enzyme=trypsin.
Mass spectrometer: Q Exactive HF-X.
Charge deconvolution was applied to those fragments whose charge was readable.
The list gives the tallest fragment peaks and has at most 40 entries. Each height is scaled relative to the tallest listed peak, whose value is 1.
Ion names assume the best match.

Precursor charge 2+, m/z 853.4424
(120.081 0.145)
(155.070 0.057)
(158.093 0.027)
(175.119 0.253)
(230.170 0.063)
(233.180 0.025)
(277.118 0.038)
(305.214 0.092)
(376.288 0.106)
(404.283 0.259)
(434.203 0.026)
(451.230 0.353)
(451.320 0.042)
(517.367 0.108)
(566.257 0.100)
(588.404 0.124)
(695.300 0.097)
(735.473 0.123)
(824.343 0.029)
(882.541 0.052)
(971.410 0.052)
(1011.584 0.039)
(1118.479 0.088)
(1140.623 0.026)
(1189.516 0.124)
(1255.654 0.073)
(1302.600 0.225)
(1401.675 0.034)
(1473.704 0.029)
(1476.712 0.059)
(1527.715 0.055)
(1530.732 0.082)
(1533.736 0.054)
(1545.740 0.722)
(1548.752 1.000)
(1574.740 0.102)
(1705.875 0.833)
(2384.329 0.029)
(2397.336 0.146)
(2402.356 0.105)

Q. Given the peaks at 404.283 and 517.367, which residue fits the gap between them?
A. The match is leucine or isoleucine (L/I): gap 113.084, residue mass 113.084.

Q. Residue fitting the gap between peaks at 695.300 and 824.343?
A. Delta = 129.043; match: glutamate (E) (residue mass 129.043).

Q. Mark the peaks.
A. 120.081 [imm F] | 158.093 [y1-NH3] | 175.119 [y1] | 277.118 [int. FE] | 305.214 [cleaved tag] | 376.288 [a1] | 404.283 [b1] | 434.203 [y3-NH3] | 451.230 [y3] | 517.367 [b2] | 566.257 [y4] | 588.404 [b3] | 695.300 [y5] | 735.473 [b4] | 824.343 [y6] | 882.541 [b5] | 971.410 [y7] | 1011.584 [b6] | 1118.479 [y8] | 1140.623 [b7] | 1189.516 [y9] | 1255.654 [b8] | 1302.600 [y10] | 1705.875 [precursor]

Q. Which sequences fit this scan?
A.
  (+304.21)-VLAFFEEDFER [99%]

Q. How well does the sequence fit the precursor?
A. Expected m/z 853.4415; deviation +1.1 ppm.

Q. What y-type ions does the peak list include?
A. y1, y3, y4, y5, y6, y7, y8, y9 and y10.

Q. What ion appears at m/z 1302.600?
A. Assignment for m/z 1302.600: y10, i.e. the last 10 residues (LAFFEEDFER), charge 1+.